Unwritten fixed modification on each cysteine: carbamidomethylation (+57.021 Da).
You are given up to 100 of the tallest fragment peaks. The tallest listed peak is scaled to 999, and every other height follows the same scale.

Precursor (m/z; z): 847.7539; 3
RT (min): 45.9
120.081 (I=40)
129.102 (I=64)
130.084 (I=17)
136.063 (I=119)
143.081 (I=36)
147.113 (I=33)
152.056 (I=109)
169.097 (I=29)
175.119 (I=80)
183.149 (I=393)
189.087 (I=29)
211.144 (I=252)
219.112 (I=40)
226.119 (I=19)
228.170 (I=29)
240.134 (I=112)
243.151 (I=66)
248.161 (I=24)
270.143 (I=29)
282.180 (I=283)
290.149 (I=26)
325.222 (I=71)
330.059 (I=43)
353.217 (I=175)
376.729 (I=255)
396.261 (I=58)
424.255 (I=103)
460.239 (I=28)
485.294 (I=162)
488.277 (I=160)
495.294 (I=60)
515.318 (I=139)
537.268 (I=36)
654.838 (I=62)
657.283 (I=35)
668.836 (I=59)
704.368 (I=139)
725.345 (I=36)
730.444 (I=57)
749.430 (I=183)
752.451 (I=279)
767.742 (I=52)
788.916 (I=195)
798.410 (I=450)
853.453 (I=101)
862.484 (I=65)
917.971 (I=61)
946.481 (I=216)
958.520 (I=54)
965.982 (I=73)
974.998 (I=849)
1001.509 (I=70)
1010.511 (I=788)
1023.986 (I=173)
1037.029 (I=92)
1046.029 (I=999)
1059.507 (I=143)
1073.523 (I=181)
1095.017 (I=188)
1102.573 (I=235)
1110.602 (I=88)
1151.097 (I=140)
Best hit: AAPLAAGGEEAAATTSVPGS(+79.97)PGLPGRR
Conf.: 0.99
Modified residues: phosphorylation on S20; Formula: C104H174N33O39P; Monoisotopic mass: 2540.2384 Da; Precursor mass error: +0.6 ppm; Matched intensity: 73%; From protein: Leucine-rich repeat and calponin homology domain-containing protein 4 (LRCH4, O75427); Protein's organism: Homo sapiens; Stretches of unproven order: G7-V17, P18-S20, P21-L23, P24-R26
Assigned peaks:
b(2) 143.081
internal-AP 169.097
y(1) 175.119
internal-PL-CO 183.149
internal-TS 189.087
internal-PL 211.144
b(3) 240.134
y(4) 2+ 243.151
internal-APL 282.180
a(4) 325.222
b(4) 353.217
y(7) 2+ 376.729
a(5) 396.261
b(5) 424.255
y(4) 485.294
y(10)-H3PO4 2+ 488.277
b(6) 495.294
y(10) 2+ 537.268
y(7) 752.451
y(18)-H3PO4 2+ 853.453
y(19)-H3PO4 2+ 917.971
y(20)-H3PO4 2+ 946.481
y(21)-H3PO4 2+ 974.998
y(22)-H3PO4 2+ 1010.511
y(21) 2+ 1023.986
y(23)-H3PO4 2+ 1046.029
y(22) 2+ 1059.507
y(10) 1073.523
y(23) 2+ 1095.017
y(24)-H3PO4 2+ 1102.573
y(25)-H3PO4 2+ 1151.097

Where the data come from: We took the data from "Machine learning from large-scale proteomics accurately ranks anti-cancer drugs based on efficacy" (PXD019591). Species sampled: Homo sapiens. Conditions of this sample: material: cancer cell line. Digestion enzyme: trypsin. Recorded on Q Exactive Plus.